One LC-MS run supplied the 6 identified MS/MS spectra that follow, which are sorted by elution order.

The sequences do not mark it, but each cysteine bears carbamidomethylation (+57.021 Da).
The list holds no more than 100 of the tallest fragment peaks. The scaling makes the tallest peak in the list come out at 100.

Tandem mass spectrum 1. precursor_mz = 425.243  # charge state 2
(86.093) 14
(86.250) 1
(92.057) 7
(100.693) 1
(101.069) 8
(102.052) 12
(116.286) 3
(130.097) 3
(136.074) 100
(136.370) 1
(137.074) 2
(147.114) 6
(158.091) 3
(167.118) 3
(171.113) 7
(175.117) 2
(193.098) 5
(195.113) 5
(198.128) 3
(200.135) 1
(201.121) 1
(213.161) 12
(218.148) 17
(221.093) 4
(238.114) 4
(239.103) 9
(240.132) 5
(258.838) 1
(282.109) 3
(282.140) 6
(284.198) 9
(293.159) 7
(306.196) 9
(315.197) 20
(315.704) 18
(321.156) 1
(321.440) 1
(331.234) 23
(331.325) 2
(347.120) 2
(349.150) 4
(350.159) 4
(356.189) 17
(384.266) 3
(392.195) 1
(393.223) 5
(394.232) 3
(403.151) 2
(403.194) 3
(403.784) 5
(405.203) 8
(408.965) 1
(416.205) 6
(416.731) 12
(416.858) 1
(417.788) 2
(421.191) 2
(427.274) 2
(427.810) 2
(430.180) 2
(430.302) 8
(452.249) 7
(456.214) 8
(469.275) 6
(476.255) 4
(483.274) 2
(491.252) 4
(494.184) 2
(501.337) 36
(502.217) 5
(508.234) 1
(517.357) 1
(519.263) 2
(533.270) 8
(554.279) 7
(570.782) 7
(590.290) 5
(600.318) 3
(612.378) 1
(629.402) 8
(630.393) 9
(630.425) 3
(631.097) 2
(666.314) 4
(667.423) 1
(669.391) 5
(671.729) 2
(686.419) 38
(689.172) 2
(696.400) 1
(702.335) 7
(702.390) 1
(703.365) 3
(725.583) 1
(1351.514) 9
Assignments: 147.11 = y1 +K, 218.15 = y2 +A, 331.23 = y3 +I, 430.30 = y4 +V, 501.34 = y5 +A, 629.40 = y6 +Q, 315.20 = y6++, 686.42 = y7 +G, 221.09 = b2 +YG, 349.15 = b3 +Q, 519.26 = b5 +AV, 703.37 = b7 +IA, 201.12 = y2-NH3, 612.38 = y6-NH3, 669.39 = y7-NH3, 193.10 = a2, 321.16 = a3, 416.73 = p-NH3++, 171.11 = internal AV, 213.16 = internal VI, 284.20 = internal AVI, 101.07 = Imm-Q, 136.07 = Imm-Y
Hits:
#1 YGQAVIAK | 90%
Explained intensity: 51%
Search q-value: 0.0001

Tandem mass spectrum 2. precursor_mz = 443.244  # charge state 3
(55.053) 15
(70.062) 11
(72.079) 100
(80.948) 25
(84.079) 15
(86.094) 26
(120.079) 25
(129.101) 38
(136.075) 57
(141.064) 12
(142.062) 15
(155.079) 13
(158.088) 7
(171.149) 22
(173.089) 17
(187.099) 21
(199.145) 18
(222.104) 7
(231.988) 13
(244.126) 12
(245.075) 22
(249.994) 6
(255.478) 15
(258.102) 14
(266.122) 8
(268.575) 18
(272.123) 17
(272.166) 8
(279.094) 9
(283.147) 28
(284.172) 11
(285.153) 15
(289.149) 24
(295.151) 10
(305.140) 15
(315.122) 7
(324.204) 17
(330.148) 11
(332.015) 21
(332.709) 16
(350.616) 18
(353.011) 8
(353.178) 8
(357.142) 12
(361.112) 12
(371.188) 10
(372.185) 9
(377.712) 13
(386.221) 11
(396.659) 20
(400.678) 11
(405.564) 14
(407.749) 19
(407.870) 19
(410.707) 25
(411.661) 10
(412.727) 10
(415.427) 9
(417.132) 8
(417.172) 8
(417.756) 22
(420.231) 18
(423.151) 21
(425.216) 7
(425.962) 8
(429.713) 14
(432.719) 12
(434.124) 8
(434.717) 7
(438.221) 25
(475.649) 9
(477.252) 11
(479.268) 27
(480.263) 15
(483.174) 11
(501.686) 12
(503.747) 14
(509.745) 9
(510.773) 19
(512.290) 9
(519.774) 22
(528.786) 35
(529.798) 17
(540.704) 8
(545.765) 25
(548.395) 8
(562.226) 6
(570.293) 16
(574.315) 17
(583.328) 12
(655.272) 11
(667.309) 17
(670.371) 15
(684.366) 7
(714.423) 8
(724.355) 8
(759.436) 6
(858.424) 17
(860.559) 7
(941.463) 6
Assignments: 512.29 = y4, 583.33 = y5 +A, 670.37 = y6 +S, 479.27 = y9++ +VST, 528.79 = y10++ +V, 272.12 = b3 +DGV, 371.19 = b4 +V, 295.15 = y2-NH3, 353.18 = b4-H2O, 244.13 = a3, 72.08 = Imm-V, 86.09 = Imm-L/I
Hits:
#1 DGVVVSTSASLHR | 90%
Explained intensity: 18%
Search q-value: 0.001

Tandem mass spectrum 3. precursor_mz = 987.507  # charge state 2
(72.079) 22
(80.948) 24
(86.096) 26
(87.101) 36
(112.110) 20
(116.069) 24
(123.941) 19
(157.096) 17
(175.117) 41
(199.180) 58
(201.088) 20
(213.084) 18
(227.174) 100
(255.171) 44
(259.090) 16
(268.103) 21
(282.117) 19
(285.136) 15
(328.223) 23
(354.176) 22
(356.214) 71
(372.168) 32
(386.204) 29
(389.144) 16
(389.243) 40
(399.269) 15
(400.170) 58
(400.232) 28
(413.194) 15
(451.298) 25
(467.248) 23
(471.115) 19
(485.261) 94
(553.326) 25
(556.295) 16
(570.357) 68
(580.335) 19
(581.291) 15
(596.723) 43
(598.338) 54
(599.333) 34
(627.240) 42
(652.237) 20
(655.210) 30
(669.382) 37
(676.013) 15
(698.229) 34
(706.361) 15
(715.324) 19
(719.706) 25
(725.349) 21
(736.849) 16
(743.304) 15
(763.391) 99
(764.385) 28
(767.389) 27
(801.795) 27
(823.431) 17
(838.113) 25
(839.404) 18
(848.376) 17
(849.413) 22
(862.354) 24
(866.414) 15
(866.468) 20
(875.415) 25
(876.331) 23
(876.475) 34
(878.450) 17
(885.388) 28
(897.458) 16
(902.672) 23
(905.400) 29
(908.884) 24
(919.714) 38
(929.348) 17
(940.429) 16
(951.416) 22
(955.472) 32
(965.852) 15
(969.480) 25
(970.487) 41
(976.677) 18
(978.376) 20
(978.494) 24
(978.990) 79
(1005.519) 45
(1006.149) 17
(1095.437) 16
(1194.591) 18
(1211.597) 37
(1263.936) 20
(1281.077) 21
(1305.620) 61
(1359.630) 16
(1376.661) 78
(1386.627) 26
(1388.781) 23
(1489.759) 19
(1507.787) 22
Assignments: 175.12 = y1 +R, 389.24 = y3 +TL, 706.36 = y6 +DTT, 763.39 = y7 +G, 876.48 = y8 +L, 1005.52 = y9 +E, 1305.62 = y12 +NGE, 1376.66 = y13 +A, 1489.76 = y14 +I, 227.17 = b2 +LL, 356.21 = b3 +E, 485.26 = b4 +E, 598.34 = b5 +I, 669.38 = b6 +A, 969.48 = b9 +NGE, 1211.60 = b11 +EL, 1359.63 = y13-NH3, 736.85 = y14-NH3++, 467.25 = b4-H2O, 580.34 = b5-H2O, 823.43 = b8-NH3, 1194.59 = b11-NH3, 199.18 = a2, 328.22 = a3, 978.49 = p-H2O++, 978.99 = p-NH3++, 86.10 = Imm-L/I
Hits:
#1 LLEEIANGEELGDTTTLR | 99%
Explained intensity: 40%
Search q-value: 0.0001

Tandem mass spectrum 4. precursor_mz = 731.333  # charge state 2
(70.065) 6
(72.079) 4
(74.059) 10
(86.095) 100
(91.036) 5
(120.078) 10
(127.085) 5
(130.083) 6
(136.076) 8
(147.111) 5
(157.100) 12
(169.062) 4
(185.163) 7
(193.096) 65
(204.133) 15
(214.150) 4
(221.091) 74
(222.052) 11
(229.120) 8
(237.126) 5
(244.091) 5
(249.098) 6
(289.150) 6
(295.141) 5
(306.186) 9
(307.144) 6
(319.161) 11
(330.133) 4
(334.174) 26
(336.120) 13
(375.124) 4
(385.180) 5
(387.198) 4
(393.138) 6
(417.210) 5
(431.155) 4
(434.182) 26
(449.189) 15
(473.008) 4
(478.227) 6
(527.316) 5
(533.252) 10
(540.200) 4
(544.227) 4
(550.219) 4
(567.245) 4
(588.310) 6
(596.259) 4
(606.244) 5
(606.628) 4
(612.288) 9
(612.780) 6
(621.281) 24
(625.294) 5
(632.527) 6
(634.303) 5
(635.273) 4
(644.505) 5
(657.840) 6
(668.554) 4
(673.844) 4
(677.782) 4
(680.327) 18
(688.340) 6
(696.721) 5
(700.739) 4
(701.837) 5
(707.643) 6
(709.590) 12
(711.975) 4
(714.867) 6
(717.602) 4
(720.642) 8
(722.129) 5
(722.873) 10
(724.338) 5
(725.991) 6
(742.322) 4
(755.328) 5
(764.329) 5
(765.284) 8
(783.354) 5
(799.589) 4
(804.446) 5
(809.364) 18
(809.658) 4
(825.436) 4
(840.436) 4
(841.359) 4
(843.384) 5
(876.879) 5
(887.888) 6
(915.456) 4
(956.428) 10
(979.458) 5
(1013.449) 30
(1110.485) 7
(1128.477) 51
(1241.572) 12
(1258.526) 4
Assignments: 147.11 = y1 +K, 204.13 = y2 +G, 319.16 = y3 +D, 434.18 = y4 +D, 533.25 = y5 +V, 680.33 = y6 +F, 809.36 = y7 +E, 956.43 = y8 +F, 1013.45 = y9 +G, 1128.48 = y10 +D, 1241.57 = y11 +I, 621.28 = y11++, 221.09 = b2 +GY, 334.17 = b3 +I, 1258.53 = b11, 130.08 = y1-NH3, 1110.49 = y10-H2O, 612.29 = y11-H2O++, 612.78 = y11-NH3++, 635.27 = b6-H2O, 764.33 = b7-H2O, 193.10 = a2, 306.19 = a3, 72.08 = Imm-V, 86.10 = Imm-L/I, 120.08 = Imm-F, 136.08 = Imm-Y
Hits:
#1 GYIDGFEFVDDGK | 99%
Explained intensity: 58%
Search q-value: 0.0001

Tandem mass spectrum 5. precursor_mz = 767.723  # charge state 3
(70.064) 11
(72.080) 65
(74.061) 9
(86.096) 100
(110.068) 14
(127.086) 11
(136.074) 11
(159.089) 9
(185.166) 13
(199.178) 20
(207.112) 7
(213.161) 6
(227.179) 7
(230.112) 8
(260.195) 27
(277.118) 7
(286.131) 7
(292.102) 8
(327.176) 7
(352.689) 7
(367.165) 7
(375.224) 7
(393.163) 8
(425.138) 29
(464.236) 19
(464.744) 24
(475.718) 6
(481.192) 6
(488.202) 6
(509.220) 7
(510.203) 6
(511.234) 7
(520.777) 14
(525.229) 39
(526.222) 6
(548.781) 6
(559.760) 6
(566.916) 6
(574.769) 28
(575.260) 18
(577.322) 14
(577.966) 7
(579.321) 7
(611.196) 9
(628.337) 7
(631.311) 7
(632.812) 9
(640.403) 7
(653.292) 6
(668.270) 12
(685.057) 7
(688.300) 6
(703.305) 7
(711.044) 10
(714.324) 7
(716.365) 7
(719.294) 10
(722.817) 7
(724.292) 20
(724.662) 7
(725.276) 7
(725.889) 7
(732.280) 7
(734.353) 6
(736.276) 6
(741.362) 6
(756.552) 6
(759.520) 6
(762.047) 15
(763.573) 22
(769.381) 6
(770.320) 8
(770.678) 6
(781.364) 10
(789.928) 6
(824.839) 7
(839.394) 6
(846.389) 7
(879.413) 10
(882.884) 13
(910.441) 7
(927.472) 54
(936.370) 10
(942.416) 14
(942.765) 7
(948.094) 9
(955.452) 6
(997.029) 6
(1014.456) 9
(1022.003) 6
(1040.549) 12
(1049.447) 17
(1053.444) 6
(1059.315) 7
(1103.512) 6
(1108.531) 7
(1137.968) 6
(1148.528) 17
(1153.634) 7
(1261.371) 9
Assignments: 74.06 = y1++ +K, 260.20 = y2 +L, 375.22 = y3 +D, 579.32 = y5 +GF, 716.37 = y6 +H, 927.47 = y8 +PN, 464.24 = y8++, 1040.55 = y9 +I, 520.78 = y9++, 1153.63 = y10 +I, 577.32 = y10++, 425.14 = b4, 724.29 = b7 +DIA, 936.37 = b9 +PD, 1049.45 = b10 +L, 525.23 = b10++, 1148.53 = b11 +V, 574.77 = b11++, 631.31 = b12++ +I, 910.44 = y8-NH3, 292.10 = b3-H2O, 955.45 = b18-NH3++, 762.05 = p-NH3+++, 185.17 = internal LV-CO, 213.16 = internal LV, 70.06 = Imm-P, 72.08 = Imm-V, 86.10 = Imm-L/I, 110.07 = Imm-H
Hits:
#1 GDHDDIAPDLVIIPNHGFDLK | 99%
Explained intensity: 50%
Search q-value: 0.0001

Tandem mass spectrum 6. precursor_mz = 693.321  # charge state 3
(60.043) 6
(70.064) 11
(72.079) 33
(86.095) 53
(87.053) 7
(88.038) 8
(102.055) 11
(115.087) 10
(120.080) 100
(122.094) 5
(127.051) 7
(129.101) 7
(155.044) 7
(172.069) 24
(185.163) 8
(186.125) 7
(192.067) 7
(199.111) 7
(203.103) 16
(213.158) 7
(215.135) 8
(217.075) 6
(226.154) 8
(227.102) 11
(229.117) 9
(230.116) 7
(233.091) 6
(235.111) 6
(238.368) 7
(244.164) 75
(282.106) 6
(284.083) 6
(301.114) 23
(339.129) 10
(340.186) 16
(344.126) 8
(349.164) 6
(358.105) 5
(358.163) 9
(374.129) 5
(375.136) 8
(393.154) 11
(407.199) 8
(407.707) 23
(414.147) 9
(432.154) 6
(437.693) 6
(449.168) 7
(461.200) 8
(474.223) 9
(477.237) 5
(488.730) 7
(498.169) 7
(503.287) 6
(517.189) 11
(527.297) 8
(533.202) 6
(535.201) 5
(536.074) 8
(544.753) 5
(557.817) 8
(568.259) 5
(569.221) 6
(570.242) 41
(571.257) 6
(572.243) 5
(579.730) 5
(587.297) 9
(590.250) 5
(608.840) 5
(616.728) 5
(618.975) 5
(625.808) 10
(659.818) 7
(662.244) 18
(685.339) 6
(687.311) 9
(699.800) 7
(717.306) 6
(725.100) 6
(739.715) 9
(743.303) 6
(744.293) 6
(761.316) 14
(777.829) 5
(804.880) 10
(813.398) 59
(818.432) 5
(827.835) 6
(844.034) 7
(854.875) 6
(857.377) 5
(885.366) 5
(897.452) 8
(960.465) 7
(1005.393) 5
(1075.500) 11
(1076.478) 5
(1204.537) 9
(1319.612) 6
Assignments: 244.16 = y2 +PK, 474.22 = y4 +DD, 587.30 = y5 +L, 813.40 = y7 +PE, 407.20 = y7++, 960.47 = y8 +F, 1075.50 = y9 +D, 1204.54 = y10 +E, 172.07 = b2 +GN, 301.11 = b3 +E, 432.15 = b4 +M, 533.20 = b5 +T, 662.24 = b6 +E, 761.32 = b7 +V, 129.10 = y1-H2O, 226.15 = y2-H2O, 155.04 = b2-NH3, 284.08 = b3-NH3, 414.15 = b4-H2O, 743.30 = b7-H2O, 744.29 = b7-NH3, 857.38 = b8-NH3, 687.31 = p-H2O+++, 185.16 = internal VI-CO, 213.16 = internal VI, 227.10 = internal PE, 229.12 = internal EV, 340.19 = internal PEL, 358.16 = internal IED, 570.24 = internal PELDD, 70.06 = Imm-P, 72.08 = Imm-V, 86.10 = Imm-L/I, 88.04 = Imm-D, 102.06 = Imm-E, 120.08 = Imm-F
Hits:
#1 GNEMTEVIEDFPELDDPK | 99%
Explained intensity: 59%
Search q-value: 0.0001

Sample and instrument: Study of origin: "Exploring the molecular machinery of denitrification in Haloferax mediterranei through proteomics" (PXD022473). Source organism: Haloferax mediterranei ATCC 33500. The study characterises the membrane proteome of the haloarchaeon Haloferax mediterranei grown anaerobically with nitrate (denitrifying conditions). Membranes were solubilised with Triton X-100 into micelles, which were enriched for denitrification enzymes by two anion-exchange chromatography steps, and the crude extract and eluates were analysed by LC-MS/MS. The peptides come from proteins digested with trypsin. Note that fragmentation was by CID.